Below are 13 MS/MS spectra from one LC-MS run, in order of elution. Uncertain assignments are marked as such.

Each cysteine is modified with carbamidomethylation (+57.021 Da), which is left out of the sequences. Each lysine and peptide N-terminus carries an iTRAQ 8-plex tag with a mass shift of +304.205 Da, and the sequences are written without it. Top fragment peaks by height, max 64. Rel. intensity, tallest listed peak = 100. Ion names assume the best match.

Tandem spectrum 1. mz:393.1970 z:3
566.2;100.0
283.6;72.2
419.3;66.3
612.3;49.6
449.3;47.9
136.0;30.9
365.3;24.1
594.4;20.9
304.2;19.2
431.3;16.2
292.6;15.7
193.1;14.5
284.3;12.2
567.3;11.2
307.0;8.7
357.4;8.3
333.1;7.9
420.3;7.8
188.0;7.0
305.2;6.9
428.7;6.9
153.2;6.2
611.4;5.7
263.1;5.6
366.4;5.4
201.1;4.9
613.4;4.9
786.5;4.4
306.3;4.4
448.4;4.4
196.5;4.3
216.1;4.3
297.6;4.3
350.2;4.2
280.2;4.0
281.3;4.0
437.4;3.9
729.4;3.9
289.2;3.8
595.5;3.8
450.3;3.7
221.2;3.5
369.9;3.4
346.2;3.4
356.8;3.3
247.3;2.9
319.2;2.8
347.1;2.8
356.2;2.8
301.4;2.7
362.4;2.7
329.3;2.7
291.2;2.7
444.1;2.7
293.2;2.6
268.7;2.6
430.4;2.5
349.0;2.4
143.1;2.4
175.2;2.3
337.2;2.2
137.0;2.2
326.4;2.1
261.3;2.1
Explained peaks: {"y1 +R": 175.2, "y2 +E": 304.2, "y3 +D": 419.3, "y4 +F": 566.2, "y4²⁺": 283.6, "y5 +Y": 729.4, "y5²⁺": 365.3, "b2 +SG": 449.3, "b3 +Y": 612.3, "b2-H2O": 431.3, "b3-H2O": 594.4, "imm. Y": 136.0, "y3 M+1": 420.3, "b2 M+1": 450.3, "y4 M+1": 567.3, "b3-H2O M+1": 595.5, "b3 M+1": 613.4}
Putative peptide: SGYFDER, 99%
Theoretical neutral mass: 1176.5718 Da
Bond coverage: 5 of 6
Protein: Creatine kinase U-type, mitochondrial (Ckmt1, P25809)

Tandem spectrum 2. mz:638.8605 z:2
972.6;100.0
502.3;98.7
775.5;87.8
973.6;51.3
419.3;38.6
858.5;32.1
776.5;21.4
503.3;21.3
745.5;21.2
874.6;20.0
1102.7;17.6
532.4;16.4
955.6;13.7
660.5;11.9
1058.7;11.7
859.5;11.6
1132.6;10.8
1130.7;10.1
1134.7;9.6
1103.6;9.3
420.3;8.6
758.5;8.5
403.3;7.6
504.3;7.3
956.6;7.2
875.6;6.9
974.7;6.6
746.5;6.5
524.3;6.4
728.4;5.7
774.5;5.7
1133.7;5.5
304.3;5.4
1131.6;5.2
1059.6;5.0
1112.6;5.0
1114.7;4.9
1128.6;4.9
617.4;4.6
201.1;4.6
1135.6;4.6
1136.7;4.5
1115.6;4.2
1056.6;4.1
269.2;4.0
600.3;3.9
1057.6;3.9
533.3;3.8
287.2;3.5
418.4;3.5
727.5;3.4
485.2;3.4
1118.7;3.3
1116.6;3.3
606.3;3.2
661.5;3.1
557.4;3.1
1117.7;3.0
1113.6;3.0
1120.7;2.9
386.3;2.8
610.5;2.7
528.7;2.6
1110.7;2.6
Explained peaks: {"y2 +ER": 304.3, "y3 +V": 403.3, "y4 +V": 502.3, "y5 +D": 617.4, "y6 +Q": 745.5, "y7 +L": 858.5, "b1 +N": 419.3, "b2 +L": 532.4, "b3 +Q": 660.5, "b4 +D": 775.5, "b5 +V": 874.6, "b7 +VE": 1102.7, "y2-NH3": 287.2, "y3-NH3": 386.3, "y4-NH3": 485.2, "y5-NH3": 600.3, "y6-H2O": 727.5, "y6-NH3": 728.4, "b4-NH3": 758.5, "b6-H2O": 955.6, "b1 M+1": 420.3, "y4 M+1": 503.3, "b2 M+1": 533.3, "b3 M+1": 661.5, "y6 M+1": 746.5, "b4 M+1": 776.5, "y7 M+1": 859.5, "b5 M+1": 875.6, "b7 M+1": 1103.6}
Putative peptide: NLQDVVER, 99%
Theoretical neutral mass: 1275.7090 Da
Bond coverage: 7 of 7

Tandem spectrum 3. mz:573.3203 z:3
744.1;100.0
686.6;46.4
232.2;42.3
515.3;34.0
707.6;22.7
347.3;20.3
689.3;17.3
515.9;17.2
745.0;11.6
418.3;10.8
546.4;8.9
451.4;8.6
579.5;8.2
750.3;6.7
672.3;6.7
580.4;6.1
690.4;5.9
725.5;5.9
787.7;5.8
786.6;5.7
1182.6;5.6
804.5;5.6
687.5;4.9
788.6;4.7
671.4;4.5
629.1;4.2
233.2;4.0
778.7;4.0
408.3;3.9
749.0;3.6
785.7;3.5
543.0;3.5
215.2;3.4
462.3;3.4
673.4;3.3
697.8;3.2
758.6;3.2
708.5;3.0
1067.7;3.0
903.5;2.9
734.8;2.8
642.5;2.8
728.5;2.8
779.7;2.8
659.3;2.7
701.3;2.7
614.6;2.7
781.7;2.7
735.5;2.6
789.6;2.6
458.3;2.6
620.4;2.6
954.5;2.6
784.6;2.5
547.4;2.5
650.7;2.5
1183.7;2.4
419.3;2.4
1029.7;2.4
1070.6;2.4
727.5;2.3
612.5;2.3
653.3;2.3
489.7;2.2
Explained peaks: {"y2 +GR": 232.2, "y3 +D": 347.3, "y4 +D": 462.3, "y6 +QV": 689.3, "y7 +D": 804.5, "y8 +V": 903.5, "b1 +L": 418.3, "b2 +Q": 546.4, "b4²⁺ +IR": 408.3, "b6 +VD": 1029.7, "b6²⁺": 515.3, "b7²⁺ +Q": 579.5, "b9²⁺ +VD": 686.6, "b10²⁺ +D": 744.1, "y2-NH3": 215.2, "y6-H2O": 671.4, "y6-NH3": 672.3, "b1 M+1": 419.3, "b2 M+1": 547.4, "y6-NH3 M+1": 673.4, "y6 M+1": 690.4}
Putative peptide: LQIRVDQVDDGR, 99%
Theoretical neutral mass: 1716.9426 Da
Bond coverage: 9 of 11
Protein: Sad1 and UNC84 domain containing 1 (Sun1, A0A8I6A5F2)

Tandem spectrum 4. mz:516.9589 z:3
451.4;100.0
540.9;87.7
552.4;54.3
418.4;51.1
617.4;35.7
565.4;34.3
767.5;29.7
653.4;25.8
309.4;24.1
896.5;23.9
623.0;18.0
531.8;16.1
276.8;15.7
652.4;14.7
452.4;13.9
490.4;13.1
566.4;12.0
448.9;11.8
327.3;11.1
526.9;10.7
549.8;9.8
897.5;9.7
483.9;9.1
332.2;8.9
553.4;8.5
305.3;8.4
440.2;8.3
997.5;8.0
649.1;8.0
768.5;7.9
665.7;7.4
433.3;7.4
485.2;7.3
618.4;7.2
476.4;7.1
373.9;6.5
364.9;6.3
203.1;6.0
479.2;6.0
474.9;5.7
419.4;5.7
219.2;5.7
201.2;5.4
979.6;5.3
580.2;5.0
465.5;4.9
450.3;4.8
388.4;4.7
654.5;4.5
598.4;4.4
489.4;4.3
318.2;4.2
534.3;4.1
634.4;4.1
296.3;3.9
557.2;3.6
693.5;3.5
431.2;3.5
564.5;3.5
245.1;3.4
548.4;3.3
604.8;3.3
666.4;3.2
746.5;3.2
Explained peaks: {"y1 +K": 451.4, "y2 +T": 552.4, "y2²⁺": 276.8, "y3 +T": 653.4, "y3²⁺": 327.3, "b1 +L": 418.4, "b2 +F": 565.4, "b3 +S": 652.4, "b4 +D": 767.5, "b5 +E": 896.5, "b5²⁺": 448.9, "b6 +T": 997.5, "b7²⁺ +T": 549.8, "y6-H2O²⁺": 483.9, "b3-H2O": 634.4, "b6-H2O": 979.6, "b6-H2O²⁺": 490.4, "b7-H2O²⁺": 540.9, "b1 M+1": 419.4, "y1 M+1": 452.4, "y2 M+1": 553.4, "y3 M+1": 654.5, "b4 M+1": 768.5}
Putative peptide: LFSDETTK, 90%
Theoretical neutral mass: 1547.8656 Da
Bond coverage: 7 of 7
Protein: ATP-dependent RNA helicase (Ddx24, A0A8I6AFW4)

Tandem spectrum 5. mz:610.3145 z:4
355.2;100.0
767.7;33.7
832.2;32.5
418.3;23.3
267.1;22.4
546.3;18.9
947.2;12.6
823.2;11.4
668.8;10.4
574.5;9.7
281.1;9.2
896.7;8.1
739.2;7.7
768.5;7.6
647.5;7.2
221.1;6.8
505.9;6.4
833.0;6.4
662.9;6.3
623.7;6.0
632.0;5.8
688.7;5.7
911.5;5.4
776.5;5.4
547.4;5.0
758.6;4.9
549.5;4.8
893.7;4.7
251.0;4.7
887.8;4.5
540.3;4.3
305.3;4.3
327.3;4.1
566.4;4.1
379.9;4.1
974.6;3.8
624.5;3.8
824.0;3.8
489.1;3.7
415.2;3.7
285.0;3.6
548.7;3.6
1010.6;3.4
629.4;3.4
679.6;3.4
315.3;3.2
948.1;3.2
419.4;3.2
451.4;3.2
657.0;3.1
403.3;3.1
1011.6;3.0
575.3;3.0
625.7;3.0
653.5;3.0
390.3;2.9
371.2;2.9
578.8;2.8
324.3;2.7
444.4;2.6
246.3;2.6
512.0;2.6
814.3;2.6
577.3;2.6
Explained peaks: {"y3 +VER": 403.3, "y4 +H": 540.3, "y5 +L": 653.5, "y7 +EE": 911.5, "y8 +V": 1010.6, "y9²⁺ +H": 574.5, "y13²⁺": 767.7, "y14²⁺ +E": 832.2, "y15²⁺ +E": 896.7, "y16²⁺ +T": 947.2, "b1 +I": 418.3, "b2 +Q": 546.3, "b3 +T": 647.5, "b4 +E": 776.5, "y14-H2O²⁺": 823.2, "b3-H2O": 629.4, "a1": 390.3, "y17-H2O³⁺ or y17-NH3³⁺": 668.8, "b1 M+1": 419.4, "b2 M+1": 547.4}
Putative peptide: IQTEEGTEVHVEELHVER, 99%
Theoretical neutral mass: 2437.2392 Da
Bond coverage: 11 of 17
Protein: Zinc finger protein 131 (Zfp131, F7FPM3)

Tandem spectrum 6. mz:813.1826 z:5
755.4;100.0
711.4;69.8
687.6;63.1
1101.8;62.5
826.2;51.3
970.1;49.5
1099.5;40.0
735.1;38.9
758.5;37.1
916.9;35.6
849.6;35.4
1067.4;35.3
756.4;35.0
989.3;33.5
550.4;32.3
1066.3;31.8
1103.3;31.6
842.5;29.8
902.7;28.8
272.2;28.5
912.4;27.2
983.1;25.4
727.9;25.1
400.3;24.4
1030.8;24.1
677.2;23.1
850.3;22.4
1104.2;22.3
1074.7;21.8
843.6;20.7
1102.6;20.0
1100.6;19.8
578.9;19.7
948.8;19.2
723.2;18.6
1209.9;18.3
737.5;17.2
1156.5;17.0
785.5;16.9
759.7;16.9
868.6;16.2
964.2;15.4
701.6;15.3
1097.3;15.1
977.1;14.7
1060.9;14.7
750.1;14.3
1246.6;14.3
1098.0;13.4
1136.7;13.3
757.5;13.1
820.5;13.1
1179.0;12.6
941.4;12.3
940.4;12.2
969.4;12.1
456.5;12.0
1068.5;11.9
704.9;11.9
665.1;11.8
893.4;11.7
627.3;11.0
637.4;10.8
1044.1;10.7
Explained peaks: {"y2 +PR": 272.2, "y3 +Q": 400.3, "y6 +PEE": 755.4, "y7 +S": 842.5, "y9 +PC": 1099.5, "y9²⁺": 550.4, "y10 +G": 1156.5, "y10²⁺": 578.9, "y27³⁺": 912.4, "b6²⁺": 456.5, "b10²⁺": 665.1, "b17²⁺": 1030.8, "b18²⁺ +A": 1066.3, "b18³⁺": 711.4, "b19²⁺ +A": 1101.8, "b19³⁺": 735.1, "b21²⁺ +SE": 1209.9, "b23³⁺ +GA": 849.6, "b31³⁺": 1103.3, "y6 M+1": 756.4, "y7 M+1": 843.6, "y9 M+1": 1100.6}
Putative peptide: GHAELVCLSGPHPVTEAAASEGAGTDSGPCSPEEQPR, 90%
Theoretical neutral mass: 4060.8798 Da
Bond coverage: 13 of 36
Protein: Esterase OVCA2 (Ovca2, A6HGP6)

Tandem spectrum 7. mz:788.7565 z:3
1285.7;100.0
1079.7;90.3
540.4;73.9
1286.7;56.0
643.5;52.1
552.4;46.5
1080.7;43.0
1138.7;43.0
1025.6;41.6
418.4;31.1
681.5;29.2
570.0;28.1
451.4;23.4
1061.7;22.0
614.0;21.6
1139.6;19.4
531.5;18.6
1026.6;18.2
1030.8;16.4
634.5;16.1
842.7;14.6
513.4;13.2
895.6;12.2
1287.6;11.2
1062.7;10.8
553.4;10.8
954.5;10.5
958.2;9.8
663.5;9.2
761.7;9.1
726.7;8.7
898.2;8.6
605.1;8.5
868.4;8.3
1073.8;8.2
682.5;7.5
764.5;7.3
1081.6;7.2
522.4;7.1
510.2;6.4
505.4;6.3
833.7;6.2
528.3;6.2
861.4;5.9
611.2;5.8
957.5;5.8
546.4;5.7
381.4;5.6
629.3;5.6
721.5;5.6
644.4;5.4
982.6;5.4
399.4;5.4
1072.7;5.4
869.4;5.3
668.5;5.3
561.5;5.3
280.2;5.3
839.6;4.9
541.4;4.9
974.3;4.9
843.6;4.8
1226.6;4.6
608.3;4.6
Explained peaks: {"y1 +K": 451.4, "y2 +T": 552.4, "y3 +E": 681.5, "y5 +LT": 895.6, "y6 +S": 982.6, "y7 +P": 1079.7, "y7²⁺": 540.4, "y8 +M[+15.9949]": 1226.6, "y8²⁺": 614.0, "y15²⁺": 974.3, "b1 +I": 418.4, "b2 +S": 505.4, "b3 +Y": 668.5, "b5 +GN": 839.6, "b6 +D": 954.5, "b7 +A": 1025.6, "b7²⁺": 513.4, "b8 +L": 1138.7, "b8²⁺": 570.0, "b9 +M[+15.9949]": 1285.7, "b9²⁺": 643.5, "b13²⁺": 842.7, "b15²⁺ +ET": 957.5, "y3-H2O": 663.5, "y4-H2O": 764.5, "y7-H2O": 1061.7, "b9-H2O²⁺": 634.5, "b11-H2O²⁺": 726.7, "b13-H2O²⁺": 833.7, "b14-H2O²⁺": 898.2, "y2 M+1": 553.4, "y3 M+1": 682.5, "b7 M+1": 1026.6, "y7-H2O M+1": 1062.7, "y7 M+1": 1080.7, "b8 M+1": 1139.6, "b9 M+1": 1286.7}
Putative peptide: ISYGNDALM[+15.9949]PSLTETK, 99%
Theoretical neutral mass: 2363.2504 Da
Bond coverage: 13 of 15
Protein: Amyloid-beta precursor protein (App, P08592)

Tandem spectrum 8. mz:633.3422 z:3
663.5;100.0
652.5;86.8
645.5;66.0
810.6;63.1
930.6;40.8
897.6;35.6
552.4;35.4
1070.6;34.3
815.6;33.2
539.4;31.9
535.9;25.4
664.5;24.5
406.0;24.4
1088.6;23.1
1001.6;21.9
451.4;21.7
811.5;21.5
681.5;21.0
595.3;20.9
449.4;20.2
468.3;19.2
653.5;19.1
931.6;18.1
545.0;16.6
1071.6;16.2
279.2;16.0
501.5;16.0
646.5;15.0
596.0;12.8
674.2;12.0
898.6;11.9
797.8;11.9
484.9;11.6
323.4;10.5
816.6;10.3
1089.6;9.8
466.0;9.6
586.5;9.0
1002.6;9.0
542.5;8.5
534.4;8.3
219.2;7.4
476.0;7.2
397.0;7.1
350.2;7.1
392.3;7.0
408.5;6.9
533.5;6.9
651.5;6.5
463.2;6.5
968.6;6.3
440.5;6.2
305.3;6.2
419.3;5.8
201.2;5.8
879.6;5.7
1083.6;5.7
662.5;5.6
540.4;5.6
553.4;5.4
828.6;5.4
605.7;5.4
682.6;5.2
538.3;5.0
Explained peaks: no ion series assigned
Putative peptide: not identified

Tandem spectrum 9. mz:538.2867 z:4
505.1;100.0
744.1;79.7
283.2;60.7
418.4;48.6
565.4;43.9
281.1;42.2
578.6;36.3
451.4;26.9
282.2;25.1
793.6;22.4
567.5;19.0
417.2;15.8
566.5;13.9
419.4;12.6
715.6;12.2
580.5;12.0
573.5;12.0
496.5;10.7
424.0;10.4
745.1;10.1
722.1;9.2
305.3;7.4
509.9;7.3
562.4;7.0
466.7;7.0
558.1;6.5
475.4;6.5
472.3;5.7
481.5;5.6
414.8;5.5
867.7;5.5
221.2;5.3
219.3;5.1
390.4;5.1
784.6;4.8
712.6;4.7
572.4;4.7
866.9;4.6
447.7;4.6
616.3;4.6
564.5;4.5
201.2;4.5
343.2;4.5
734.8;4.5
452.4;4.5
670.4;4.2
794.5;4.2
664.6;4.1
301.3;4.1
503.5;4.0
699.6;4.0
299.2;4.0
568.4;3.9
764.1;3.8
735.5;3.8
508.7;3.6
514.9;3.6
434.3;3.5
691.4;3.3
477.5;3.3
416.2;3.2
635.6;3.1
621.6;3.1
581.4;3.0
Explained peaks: no ion series assigned
Putative peptide: unassigned

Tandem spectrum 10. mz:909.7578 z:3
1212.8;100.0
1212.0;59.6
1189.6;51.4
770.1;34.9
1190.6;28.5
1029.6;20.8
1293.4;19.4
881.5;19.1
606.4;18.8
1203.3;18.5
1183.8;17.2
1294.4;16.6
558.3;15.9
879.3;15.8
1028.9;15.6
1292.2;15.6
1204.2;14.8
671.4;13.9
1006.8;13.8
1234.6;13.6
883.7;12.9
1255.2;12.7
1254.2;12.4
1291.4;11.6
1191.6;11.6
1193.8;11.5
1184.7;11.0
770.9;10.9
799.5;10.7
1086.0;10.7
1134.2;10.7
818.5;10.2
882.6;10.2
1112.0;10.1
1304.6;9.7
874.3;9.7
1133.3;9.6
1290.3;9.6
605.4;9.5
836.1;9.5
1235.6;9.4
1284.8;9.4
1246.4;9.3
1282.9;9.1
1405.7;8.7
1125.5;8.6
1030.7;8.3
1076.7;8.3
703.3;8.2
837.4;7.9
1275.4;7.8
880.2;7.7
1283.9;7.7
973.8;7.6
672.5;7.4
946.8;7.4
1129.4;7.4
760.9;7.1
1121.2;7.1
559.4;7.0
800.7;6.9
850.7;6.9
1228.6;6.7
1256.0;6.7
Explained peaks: no ion series assigned
Putative peptide: unidentified

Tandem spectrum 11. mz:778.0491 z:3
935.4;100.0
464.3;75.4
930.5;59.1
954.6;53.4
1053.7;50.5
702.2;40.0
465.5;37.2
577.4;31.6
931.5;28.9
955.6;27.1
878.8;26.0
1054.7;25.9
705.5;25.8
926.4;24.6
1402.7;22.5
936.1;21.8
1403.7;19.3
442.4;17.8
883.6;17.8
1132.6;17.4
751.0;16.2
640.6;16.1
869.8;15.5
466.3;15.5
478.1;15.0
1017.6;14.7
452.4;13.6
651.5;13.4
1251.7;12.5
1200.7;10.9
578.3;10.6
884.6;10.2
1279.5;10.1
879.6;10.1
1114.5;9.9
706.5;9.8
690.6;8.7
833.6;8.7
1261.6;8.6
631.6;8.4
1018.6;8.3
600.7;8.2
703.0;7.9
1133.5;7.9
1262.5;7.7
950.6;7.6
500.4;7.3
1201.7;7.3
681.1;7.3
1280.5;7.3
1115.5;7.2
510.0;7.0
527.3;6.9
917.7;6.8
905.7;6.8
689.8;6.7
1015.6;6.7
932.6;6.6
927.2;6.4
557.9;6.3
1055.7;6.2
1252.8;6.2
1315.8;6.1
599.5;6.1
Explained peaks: {"y3 +CER": 464.3, "y4 +I": 577.4, "y5 +Q": 705.5, "y6 +Q": 833.6, "y7 +P": 930.5, "y8 +S": 1017.6, "y9 +D": 1132.6, "y10 +M[+15.9949]": 1279.5, "y10²⁺": 640.6, "y11²⁺ +V": 689.8, "b1 +F": 452.4, "b2 +F": 599.5, "b5 +GNL": 883.6, "b5²⁺": 442.4, "b6 +A": 954.6, "b7 +V": 1053.7, "b8 +M[+15.9949]": 1200.7, "b9 +D": 1315.8, "b10 +S": 1402.7, "b10²⁺": 702.2, "b13²⁺ +PQQ": 878.8, "b14²⁺ +I": 935.4, "y8-H2O²⁺": 500.4, "y9-H2O": 1114.5, "y9-H2O²⁺": 557.9, "y10-H2O": 1261.6, "y10-H2O²⁺": 631.6, "y4 M+1": 578.3, "y5 M+1": 706.5, "b5 M+1": 884.6, "y7 M+1": 931.5, "b6 M+1": 955.6, "y8 M+1": 1018.6, "b7 M+1": 1054.7, "y9 M+1": 1133.5, "b8 M+1": 1201.7, "y10 M+1": 1280.5, "b10 M+1": 1403.7}
Putative peptide: FFGNLAVM[+15.9949]DSPQQICER, 99%
Theoretical neutral mass: 2331.1294 Da
Bond coverage: 12 of 16
Protein: 26S proteasome non-ATPase regulatory subunit 5 (Psmd5, G3V8G2)

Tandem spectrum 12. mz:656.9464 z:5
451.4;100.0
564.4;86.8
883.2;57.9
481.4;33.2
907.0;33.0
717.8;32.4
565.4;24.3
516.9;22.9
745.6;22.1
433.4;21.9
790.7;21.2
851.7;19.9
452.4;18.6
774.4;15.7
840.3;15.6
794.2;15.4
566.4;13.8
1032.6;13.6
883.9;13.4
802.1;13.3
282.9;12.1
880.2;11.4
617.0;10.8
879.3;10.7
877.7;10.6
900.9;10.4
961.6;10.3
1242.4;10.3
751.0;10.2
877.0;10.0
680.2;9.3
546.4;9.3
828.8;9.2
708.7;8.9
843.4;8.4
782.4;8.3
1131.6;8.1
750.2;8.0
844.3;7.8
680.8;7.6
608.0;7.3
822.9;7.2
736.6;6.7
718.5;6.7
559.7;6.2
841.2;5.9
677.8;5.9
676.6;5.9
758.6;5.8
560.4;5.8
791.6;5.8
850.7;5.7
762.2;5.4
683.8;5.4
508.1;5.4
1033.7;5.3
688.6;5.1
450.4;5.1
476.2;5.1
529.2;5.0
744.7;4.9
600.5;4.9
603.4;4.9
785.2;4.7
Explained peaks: {"y1 +K": 451.4, "y2 +L": 564.4, "y2²⁺": 282.9, "y10²⁺": 762.2, "y11²⁺ +G": 790.7, "y12²⁺ +V": 840.3, "y16³⁺": 717.8, "y18³⁺ +AV": 774.4, "b1 +Q": 433.4, "b2 +L": 546.4, "b3 +G": 603.4, "b6 +DNE": 961.6, "b6²⁺": 481.4, "b7 +A": 1032.6, "b7²⁺": 516.9, "b8 +V": 1131.6, "b9²⁺ +T": 617.0, "b11²⁺ +QE": 745.6, "b12²⁺ +I": 802.1, "b13²⁺ +V": 851.7, "b14²⁺ +G": 880.2, "b20²⁺": 1242.4, "y1 M+1": 452.4, "y2 M+1": 565.4, "b7 M+1": 1033.7}
Putative peptide: QLGDNEAVTQEIVGCAHLENYALK, 99%
Theoretical neutral mass: 3279.7019 Da
Bond coverage: 14 of 23
Protein: Vacuolar protein sorting-associated protein VTA1 homolog (Vta1, A6JP73)

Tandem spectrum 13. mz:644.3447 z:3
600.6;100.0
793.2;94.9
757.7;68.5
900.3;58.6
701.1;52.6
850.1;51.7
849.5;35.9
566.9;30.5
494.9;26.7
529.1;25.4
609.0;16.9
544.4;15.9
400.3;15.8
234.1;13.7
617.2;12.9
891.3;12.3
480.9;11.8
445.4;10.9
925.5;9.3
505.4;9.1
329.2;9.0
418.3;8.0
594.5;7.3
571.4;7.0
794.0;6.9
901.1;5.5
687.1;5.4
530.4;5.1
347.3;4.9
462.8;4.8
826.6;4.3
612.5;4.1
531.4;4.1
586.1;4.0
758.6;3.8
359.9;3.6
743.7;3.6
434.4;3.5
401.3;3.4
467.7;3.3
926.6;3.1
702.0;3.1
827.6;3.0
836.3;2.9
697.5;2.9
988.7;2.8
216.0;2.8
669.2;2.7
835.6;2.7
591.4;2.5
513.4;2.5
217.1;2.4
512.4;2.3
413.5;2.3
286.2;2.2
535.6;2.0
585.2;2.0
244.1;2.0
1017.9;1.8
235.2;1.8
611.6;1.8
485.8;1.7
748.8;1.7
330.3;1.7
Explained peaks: {"y2 +TN": 234.1, "y3 +L": 347.3, "y4 +A": 418.3, "b1 +E": 434.4, "b2 +H": 571.4, "b2²⁺": 286.2, "b3²⁺ +M[+15.9949]": 359.9, "b5²⁺ +GN": 445.4, "b6 +V": 988.7, "b6²⁺": 494.9, "b7²⁺ +V": 544.4, "b8²⁺ +E": 609.0, "b10²⁺ +AL": 701.1, "b11²⁺ +I": 757.7, "b12²⁺ +A": 793.2, "b13²⁺ +L": 849.5, "b14²⁺ +T": 900.3, "y2-H2O": 216.0, "y3-H2O": 329.2, "y4-H2O": 400.3, "y9-H2O": 925.5, "y9-H2O M+1": 926.6}
Putative peptide: EHM[+15.9949]GNVVEALIALTN, 99%
Theoretical neutral mass: 1930.0137 Da
Bond coverage: 12 of 14
Protein: Huntingtin interacting protein K (Hypk, A0ABK0LRE4)

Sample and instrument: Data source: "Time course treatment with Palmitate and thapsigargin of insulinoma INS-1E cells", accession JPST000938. Sample: Rattus rattus. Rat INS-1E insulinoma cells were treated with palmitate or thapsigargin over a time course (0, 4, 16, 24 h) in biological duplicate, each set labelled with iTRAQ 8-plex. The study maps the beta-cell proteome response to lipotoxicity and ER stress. Experimental condition: material: INS-1E insulinoma cells; strain: INS-1E. Proteolytic enzyme: trypsin. Acquisition: CID on LTQ Orbitrap Velos. The fragment scans are low resolution (about ±0.5 m/z).